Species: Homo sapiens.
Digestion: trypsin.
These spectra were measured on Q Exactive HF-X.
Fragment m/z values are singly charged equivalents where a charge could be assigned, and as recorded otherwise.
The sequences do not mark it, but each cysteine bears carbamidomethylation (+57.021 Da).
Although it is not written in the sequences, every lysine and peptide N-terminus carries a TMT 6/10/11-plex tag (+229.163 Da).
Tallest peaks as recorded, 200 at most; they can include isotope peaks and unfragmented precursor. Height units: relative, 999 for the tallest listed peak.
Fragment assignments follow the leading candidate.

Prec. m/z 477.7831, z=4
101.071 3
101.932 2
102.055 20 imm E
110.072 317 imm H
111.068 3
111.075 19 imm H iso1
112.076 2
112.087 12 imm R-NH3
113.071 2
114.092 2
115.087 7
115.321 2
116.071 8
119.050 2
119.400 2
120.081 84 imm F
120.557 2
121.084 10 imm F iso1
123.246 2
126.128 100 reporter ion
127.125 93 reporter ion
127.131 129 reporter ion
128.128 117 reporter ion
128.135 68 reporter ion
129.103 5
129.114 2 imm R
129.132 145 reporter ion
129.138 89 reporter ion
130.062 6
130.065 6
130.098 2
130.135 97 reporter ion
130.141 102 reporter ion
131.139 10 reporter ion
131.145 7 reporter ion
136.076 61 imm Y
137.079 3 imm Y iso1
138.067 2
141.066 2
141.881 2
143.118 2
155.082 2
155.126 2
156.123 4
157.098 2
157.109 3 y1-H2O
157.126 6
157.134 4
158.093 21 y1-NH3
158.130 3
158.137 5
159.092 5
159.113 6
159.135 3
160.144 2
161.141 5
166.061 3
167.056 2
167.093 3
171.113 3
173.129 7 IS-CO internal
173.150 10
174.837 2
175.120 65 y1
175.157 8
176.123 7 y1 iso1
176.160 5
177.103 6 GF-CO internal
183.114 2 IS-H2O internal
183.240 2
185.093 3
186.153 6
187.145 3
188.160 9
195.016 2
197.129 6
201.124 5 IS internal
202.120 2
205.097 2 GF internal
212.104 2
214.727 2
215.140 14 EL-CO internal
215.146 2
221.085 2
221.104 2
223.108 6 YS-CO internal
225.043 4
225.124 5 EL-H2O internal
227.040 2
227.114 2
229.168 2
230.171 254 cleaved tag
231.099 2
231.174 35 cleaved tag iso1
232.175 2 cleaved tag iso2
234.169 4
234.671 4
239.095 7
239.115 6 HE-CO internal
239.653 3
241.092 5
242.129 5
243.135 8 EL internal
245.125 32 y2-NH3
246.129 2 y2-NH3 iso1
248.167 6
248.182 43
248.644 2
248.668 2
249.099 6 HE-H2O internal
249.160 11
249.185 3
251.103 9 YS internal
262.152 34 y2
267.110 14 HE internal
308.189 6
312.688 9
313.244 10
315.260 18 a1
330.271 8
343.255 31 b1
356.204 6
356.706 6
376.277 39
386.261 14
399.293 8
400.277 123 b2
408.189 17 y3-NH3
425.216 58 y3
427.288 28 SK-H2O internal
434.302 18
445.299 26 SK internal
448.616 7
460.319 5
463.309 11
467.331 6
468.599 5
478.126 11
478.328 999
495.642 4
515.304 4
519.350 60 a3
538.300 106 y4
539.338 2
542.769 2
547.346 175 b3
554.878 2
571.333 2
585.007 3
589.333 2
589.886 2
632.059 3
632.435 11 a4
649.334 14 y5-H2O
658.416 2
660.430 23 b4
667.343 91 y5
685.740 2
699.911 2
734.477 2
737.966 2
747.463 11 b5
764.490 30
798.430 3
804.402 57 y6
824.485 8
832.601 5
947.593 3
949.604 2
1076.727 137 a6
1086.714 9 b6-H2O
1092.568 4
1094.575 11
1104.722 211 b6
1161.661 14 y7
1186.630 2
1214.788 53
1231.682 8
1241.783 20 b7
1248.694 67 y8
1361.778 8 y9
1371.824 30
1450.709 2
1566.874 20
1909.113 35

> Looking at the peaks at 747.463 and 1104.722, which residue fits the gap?
Subtraction gives 357.259, which matches the residue mass of lysine (K) with a TMT 6/10/11-plex tag (357.258).

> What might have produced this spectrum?
LGFISKHELYSR (confidence 99%)

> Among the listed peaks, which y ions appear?
y1, y2, y3, y4, y5, y6, y7, y8 and y9.